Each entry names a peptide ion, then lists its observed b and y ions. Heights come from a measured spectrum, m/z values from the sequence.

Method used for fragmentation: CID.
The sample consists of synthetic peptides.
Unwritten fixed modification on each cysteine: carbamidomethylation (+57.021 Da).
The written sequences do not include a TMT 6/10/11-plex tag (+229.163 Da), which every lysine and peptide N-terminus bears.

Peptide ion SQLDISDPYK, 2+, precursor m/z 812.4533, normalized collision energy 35
[
376.2757 → 7.0 = y1+
445.2608 → 3.0 = b2+
539.3391 → 1.0 = y2+
558.3448 → 3.0 = b3+
636.3918 → 100.0 = y3+
673.3718 → 22.0 = b4+
751.4188 → 2.0 = y4+
786.4559 → 6.0 = b5+
838.4508 → 3.0 = y5+
873.4879 → 3.0 = b6+
951.5349 → 10.0 = y6+
988.5148 → 80.0 = b7+
1066.5618 → 3.0 = y7+
1179.6459 → 2.0 = y8+
1248.6310 → 2.0 = b9+
]

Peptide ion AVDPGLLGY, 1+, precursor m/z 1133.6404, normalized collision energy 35
[
400.2757 → 6.0 = b2+
515.3027 → 100.0 = b3+
612.3555 → 1.0 = b4+
619.3450 → 12.0 = y6+
669.3769 → 6.0 = b5+
734.3719 → 2.0 = y7+
782.4610 → 28.0 = b6+
895.5450 → 41.0 = b7+
952.5665 → 15.0 = b8+
]

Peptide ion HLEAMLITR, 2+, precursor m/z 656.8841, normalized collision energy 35
[
276.1666 → 4.0 = y2+
340.7001 → 43.0 = b4++
352.7098 → 1.0 = y6++
367.2291 → 64.0 = b1+
389.2507 → 6.0 = y3+
406.2203 → 20.0 = b5++
417.2311 → 4.0 = y7++
462.7624 → 11.0 = b6++
480.3132 → 29.0 = b2+
502.3347 → 13.0 = y4+
519.3044 → 3.0 = b7++
569.8282 → 4.0 = b8++
609.3558 → 52.0 = b3+
633.3752 → 12.0 = y5+
680.3929 → 26.0 = b4+
704.4124 → 79.0 = y6+
811.4333 → 48.0 = b5+
833.4550 → 68.0 = y7+
924.5175 → 49.0 = b6+
946.5390 → 100.0 = y8+
1037.6016 → 25.0 = b7+
1138.6492 → 19.0 = b8+
]

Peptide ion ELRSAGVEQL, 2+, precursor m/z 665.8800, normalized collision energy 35
[
260.1605 → 2.0 = y2+
359.2128 → 11.0 = b1+
393.7372 → 2.0 = b5++
422.2479 → 4.0 = b6++
471.7821 → 7.0 = b7++
472.2969 → 10.0 = b2+
536.3034 → 51.0 = b8++
545.2930 → 11.0 = y5+
600.3327 → 100.0 = b9++
616.3301 → 3.0 = y6+
628.3979 → 6.0 = b3+
703.3621 → 1.0 = y7+
715.4300 → 2.0 = b4+
786.4671 → 3.0 = b5+
843.4886 → 4.0 = b6+
859.4632 → 4.0 = y8+
942.5570 → 9.0 = b7+
972.5472 → 14.0 = y9+
1071.5996 → 13.0 = b8+
]

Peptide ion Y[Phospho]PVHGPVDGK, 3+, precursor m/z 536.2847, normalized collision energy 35
[
274.6657 → 1.0 = y3++
324.1999 → 3.0 = y4++
372.7263 → 28.0 = y5++
376.2757 → 27.0 = y1+
401.2370 → 33.0 = y6++
403.6936 → 64.0 = b4++
432.2043 → 63.0 = b5++
433.2972 → 100.0 = y2+
469.7665 → 27.0 = y7++
473.1999 → 18.0 = b1+
480.7307 → 10.0 = b6++
519.3007 → 85.0 = y8++
530.2650 → 67.0 = b7++
548.3242 → 78.0 = y3+
567.8271 → 4.0 = y9++
570.2526 → 3.0 = b2+
587.7784 → 65.0 = b8++
616.2891 → 5.0 = b9++
647.3926 → 13.0 = y4+
669.3210 → 55.0 = b3+
744.4453 → 46.0 = y5+
801.4668 → 60.0 = y6+
806.3799 → 56.0 = b4+
863.4014 → 17.0 = b5+
]

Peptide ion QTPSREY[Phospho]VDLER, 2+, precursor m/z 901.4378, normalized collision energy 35
[
304.1616 → 2.0 = y2+
358.2288 → 20.0 = b1+
417.2456 → 84.0 = y3+
437.6890 → 2.0 = y6++
459.2765 → 20.0 = b2+
502.2102 → 4.0 = y7++
532.2725 → 15.0 = y4+
556.3292 → 4.0 = b3+
580.2608 → 3.0 = y8++
586.2709 → 4.0 = b7++
623.7768 → 4.0 = y9++
631.3409 → 4.0 = y5+
635.8052 → 5.0 = b8++
643.3613 → 8.0 = b4+
672.3032 → 7.0 = y10++
693.3186 → 17.0 = b9++
722.8270 → 10.0 = y11++
749.8607 → 7.0 = b10++
799.4623 → 14.0 = b5+
814.3820 → 31.0 = b11++
874.3706 → 37.0 = y6+
928.5049 → 18.0 = b6+
1003.4132 → 22.0 = y7+
1159.5143 → 6.0 = y8+
1171.5347 → 8.0 = b7+
1246.5464 → 7.0 = y9+
1270.6030 → 10.0 = b8+
1343.5991 → 16.0 = y10+
1385.6300 → 100.0 = b9+
1444.6469 → 9.0 = y11+
1498.7140 → 5.0 = b10+
1627.7566 → 21.0 = b11+
]

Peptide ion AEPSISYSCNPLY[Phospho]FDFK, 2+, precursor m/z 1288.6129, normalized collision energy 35
[
376.2757 → 6.0 = y1+
430.2499 → 21.0 = b2+
523.3442 → 40.0 = y2+
614.3347 → 10.0 = b4+
638.3711 → 10.0 = y3+
676.8281 → 2.0 = y8++
727.4188 → 16.0 = b5+
756.8434 → 3.0 = y9++
785.4395 → 19.0 = y4+
800.3594 → 3.0 = y10++
814.4508 → 12.0 = b6+
881.8911 → 5.0 = y11++
925.4071 → 5.0 = y12++
977.5141 → 16.0 = b7+
981.9492 → 2.0 = y13++
1025.4652 → 10.0 = y14++
1028.4691 → 18.0 = y5+
1064.5461 → 13.0 = b8+
1073.9916 → 10.0 = y15++
1138.5128 → 6.0 = y16++
1141.5532 → 18.0 = y6+
1224.5768 → 78.0 = b9+
1238.6060 → 100.0 = y7+
1338.6198 → 33.0 = b10+
1352.6489 → 10.0 = y8+
1435.6725 → 4.0 = b11+
1512.6796 → 3.0 = y9+
1548.7566 → 9.0 = b12+
1599.7115 → 20.0 = y10+
1762.7749 → 10.0 = y11+
1791.7863 → 11.0 = b13+
1849.8070 → 14.0 = y12+
1938.8546 → 6.0 = b14+
1962.8910 → 3.0 = y13+
]